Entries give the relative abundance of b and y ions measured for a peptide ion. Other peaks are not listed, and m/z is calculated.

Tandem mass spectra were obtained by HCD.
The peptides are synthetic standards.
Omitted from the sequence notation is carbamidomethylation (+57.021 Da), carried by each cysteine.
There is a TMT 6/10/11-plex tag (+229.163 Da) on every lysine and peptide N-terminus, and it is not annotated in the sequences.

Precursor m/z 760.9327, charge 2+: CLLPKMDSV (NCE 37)
390.201|60 "b1"
503.285|63 "b2"
535.843|15 "b5++"
601.364|9 "b6++"
616.369|76 "b3"
658.877|100 "b7++"
702.393|18 "b8++"
808.444|9 "y5"
905.496|85 "y6"
1018.580|15 "y7"
1131.665|8 "y8"

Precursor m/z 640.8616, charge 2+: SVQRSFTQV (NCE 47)
118.086|10 "y1"
246.145|8 "y2"
317.202|72 "b1"
347.193|5 "y3"
350.719|26 "b4++"
394.235|5 "b5++"
416.271|100 "b2"
467.769|3 "b6++"
518.293|7 "b7++"
544.329|63 "b3"
582.322|3 "b8++"
737.394|6 "y6"
865.453|7 "y7"
964.521|5 "y8"

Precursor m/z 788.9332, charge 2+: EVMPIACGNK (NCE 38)
359.213|100 "b1"
376.276|41 "y1"
458.281|94 "b2"
490.319|10 "y2"
494.776|4 "y7++"
547.340|19 "y3"
589.322|80 "b3"
686.374|12 "b4"
707.371|26 "y4"
778.408|42 "y5"
799.459|18 "b5"
870.496|12 "b6"
891.492|6 "y6"
988.545|72 "y7"
1119.585|17 "y8"
1218.654|8 "y9"

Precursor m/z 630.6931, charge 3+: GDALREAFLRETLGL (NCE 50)
132.102|23 "y1"
189.123|17 "y2"
287.192|8 "b1"
371.724|8 "b5++"
402.219|100 "b2"
436.245|9 "b6++"
471.764|14 "b7++"
473.256|54 "b3"
532.298|5 "y5"
545.298|24 "b8++"
586.340|17 "b4"
601.840|6 "b9++"
688.399|15 "y6"
948.551|4 "y8"
1019.588|5 "y9"

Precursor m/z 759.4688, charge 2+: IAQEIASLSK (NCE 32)
343.254|100 "b1"
376.276|38 "y1"
414.291|56 "b2"
463.308|61 "y2"
542.350|42 "b3"
576.392|25 "y3"
663.424|61 "y4"
671.393|83 "b4"
734.461|88 "y5"
784.477|58 "b5"
847.545|51 "y6"
855.514|46 "b6"
942.546|30 "b7"
976.588|35 "y7"
1055.630|16 "b8"
1104.646|33 "y8"
1142.662|14 "b9"
1175.683|86 "y9"

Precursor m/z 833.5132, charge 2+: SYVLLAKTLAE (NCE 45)
148.060|2 "y1"
219.098|1 "y2"
317.202|69 "b1"
480.266|93 "b2"
579.334|100 "b3"
617.402|13 "b7++"
667.926|5 "b8++"
692.418|78 "b4"
790.487|8 "y5"
805.502|33 "b5"
861.524|6 "y6"
876.539|14 "b6"
974.608|3 "y7"
1087.692|2 "y8"

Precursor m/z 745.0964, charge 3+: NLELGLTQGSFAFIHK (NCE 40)
257.171|39 "y2++"
313.713|5 "y3++"
344.213|20 "b1"
376.276|82 "y1"
387.247|3 "y4++"
422.766|2 "y5++"
457.297|18 "b2"
513.335|95 "y2"
586.340|68 "b3"
626.419|28 "y3"
699.424|33 "b4"
756.445|100 "b5"
773.487|20 "y4"
844.524|13 "y5"
869.529|46 "b6"
970.577|18 "b7"
991.593|4 "y6"
1078.625|3 "y7"
1098.636|4 "b8"
1135.646|6 "y8"
1155.657|4 "b9"
1242.689|4 "b10"
1364.752|1 "y10"
1389.758|1 "b11"
1460.795|1 "b12"

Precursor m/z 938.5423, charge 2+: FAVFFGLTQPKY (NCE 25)
377.239|20 "b1"
448.276|26 "b2"
539.339|3 "y2"
547.344|53 "b3"
636.392|100 "y3"
694.413|38 "b4"
764.450|17 "y4"
841.481|36 "b5"
848.005|50 "b11++"
865.498|30 "y5"
898.502|14 "b6"
978.582|10 "y6"
1011.586|25 "b7"
1035.604|43 "y7"
1112.634|19 "b8"
1182.672|30 "y8"
1240.693|40 "b9"
1329.740|36 "y9"
1428.809|12 "y10"
1499.846|11 "y11"

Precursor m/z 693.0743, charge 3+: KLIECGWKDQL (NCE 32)
260.160|3 "y2"
294.218|32 "b1++"
350.760|66 "b2++"
407.302|100 "b3++"
471.823|92 "b4++"
551.838|37 "b5++"
580.349|37 "b6++"
587.428|13 "b1"
673.389|16 "b7++"
700.512|11 "b2"
732.445|32 "y4"
813.596|11 "b3"
852.018|5 "b8++"
909.531|8 "b9++"
918.525|11 "y5"
942.639|11 "b4"
975.546|24 "y6"
1102.669|3 "b5"
1135.577|21 "y7"
1159.691|5 "b6"
1264.619|24 "y8"
1345.770|3 "b7"
1377.703|5 "y9"
1490.787|5 "y10"

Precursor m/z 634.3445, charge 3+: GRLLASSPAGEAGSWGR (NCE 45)
175.119|89 "y1"
222.150|37 "b2++"
232.140|17 "y2"
278.692|10 "b3++"
287.192|9 "b1"
335.234|12 "b4++"
370.753|12 "b5++"
414.269|22 "b6++"
418.220|15 "y3"
443.293|16 "b2"
457.785|29 "b7++"
494.236|5 "y10++"
505.252|11 "y4"
506.311|15 "b8++"
541.830|28 "b9++"
562.273|44 "y5"
570.340|42 "b10++"
633.310|81 "y6"
634.862|74 "b11++"
669.461|7 "b4"
670.380|22 "b12++"
698.891|24 "b13++"
742.407|11 "b14++"
762.353|19 "y7"
819.374|100 "y8"
827.530|10 "b6"
863.957|5 "b16++"
890.411|85 "y9"
914.562|18 "b7"
987.464|74 "y10"
1074.496|14 "y11"
1139.673|6 "b10"
1161.528|18 "y12"
1232.565|13 "y13"
1268.716|4 "b11"
1345.650|6 "y14"
1458.734|5 "y15"

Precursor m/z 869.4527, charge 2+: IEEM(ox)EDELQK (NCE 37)
343.254|78 "b1"
376.276|100 "y1"
472.297|76 "b2"
504.334|58 "y2"
601.339|66 "b3"
617.418|47 "y3"
746.461|72 "y4"
748.375|4 "b4"
861.488|29 "y5"
877.417|3 "b5"
990.531|22 "y6"
992.444|12 "b6"
1121.487|9 "b7"
1362.630|5 "b9"
1395.651|3 "y9"

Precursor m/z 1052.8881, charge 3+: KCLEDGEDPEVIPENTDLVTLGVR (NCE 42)
175.119|14 "y1"
274.187|2 "y2"
331.209|5 "y3"
374.233|5 "b2++"
430.775|5 "b3++"
444.293|5 "y4"
495.296|10 "b4++"
545.341|11 "y5"
552.810|44 "b5++"
581.321|8 "b6++"
587.428|10 "b1"
644.409|4 "y6"
645.842|15 "b7++"
703.355|100 "b8++"
747.459|3 "b2"
751.882|8 "b9++"
757.493|33 "y7"
816.403|16 "b10++"
860.543|3 "b3"
865.937|2 "b11++"
872.520|6 "y8"
973.568|3 "y9"
989.585|5 "b4"
1087.611|8 "y10"
1104.612|10 "b5"
1216.653|5 "y11"
1290.676|5 "b7"
1313.706|32 "y12"
1405.703|10 "b8"
1426.790|3 "y13"

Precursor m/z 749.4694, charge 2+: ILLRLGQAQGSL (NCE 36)
132.102|23 "y1"
219.134|27 "y2"
276.155|9 "y3"
343.254|100 "b1"
404.214|13 "y4"
448.318|11 "b6++"
456.338|50 "b2"
475.251|6 "y5"
512.347|30 "b7++"
547.866|24 "b8++"
569.422|31 "b3"
603.310|4 "y6"
611.895|84 "b9++"
640.406|60 "b10++"
660.331|2 "y7"
683.922|65 "b11++"
725.523|11 "b4"
773.415|4 "y8"
838.608|5 "b5"
895.629|10 "b6"
929.516|16 "y9"
1023.688|10 "b7"
1042.600|27 "y10"
1094.725|12 "b8"
1155.684|67 "y11"
1222.783|7 "b9"
1279.805|4 "b10"